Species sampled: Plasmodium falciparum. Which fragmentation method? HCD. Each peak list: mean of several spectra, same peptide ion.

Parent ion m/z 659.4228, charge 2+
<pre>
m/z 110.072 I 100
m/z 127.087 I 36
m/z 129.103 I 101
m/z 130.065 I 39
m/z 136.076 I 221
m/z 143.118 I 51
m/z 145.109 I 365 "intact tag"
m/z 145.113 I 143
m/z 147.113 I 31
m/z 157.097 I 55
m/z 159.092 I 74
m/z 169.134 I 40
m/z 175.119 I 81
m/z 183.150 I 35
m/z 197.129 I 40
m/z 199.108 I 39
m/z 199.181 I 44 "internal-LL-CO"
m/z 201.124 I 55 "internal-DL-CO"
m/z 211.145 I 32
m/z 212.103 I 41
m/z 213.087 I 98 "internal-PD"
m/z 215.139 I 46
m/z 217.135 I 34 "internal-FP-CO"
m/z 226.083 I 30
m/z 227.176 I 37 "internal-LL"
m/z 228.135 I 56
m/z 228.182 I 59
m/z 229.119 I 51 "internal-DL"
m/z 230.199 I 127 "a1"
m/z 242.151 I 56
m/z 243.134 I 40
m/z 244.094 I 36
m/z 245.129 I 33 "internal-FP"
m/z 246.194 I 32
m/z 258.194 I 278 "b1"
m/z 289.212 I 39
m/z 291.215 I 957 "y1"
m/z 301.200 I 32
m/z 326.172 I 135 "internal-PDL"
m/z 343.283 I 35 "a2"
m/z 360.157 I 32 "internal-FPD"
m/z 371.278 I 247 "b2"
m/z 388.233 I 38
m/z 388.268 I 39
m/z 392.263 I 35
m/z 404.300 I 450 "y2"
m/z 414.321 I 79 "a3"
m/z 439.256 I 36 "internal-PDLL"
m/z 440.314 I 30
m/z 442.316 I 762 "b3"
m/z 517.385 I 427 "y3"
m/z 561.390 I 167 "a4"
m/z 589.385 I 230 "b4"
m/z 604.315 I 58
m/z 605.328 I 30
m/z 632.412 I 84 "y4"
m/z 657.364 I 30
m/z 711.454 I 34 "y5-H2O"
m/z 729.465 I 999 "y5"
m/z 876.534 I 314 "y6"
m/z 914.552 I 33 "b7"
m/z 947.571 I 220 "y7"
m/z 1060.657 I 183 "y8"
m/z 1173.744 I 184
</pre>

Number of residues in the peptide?
Residue count: 9.

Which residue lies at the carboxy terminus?
Lysine, written K.

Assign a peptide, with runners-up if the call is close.
(itraq4)-LLAFPDLLK(itraq4)
How sure: confident

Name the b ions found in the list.
b1, b2, b3, b4 and b7.

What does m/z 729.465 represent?
The ion at m/z 729.465 is y5, corresponding to the last 5 residues (PDLLK), charge 1+.

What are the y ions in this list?
y1, y2, y3, y4, y5, y6, y7 and y8.

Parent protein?
ATPase ASNA1 homolog (PFD0725c, Q8I1T8), residues 172 to 180.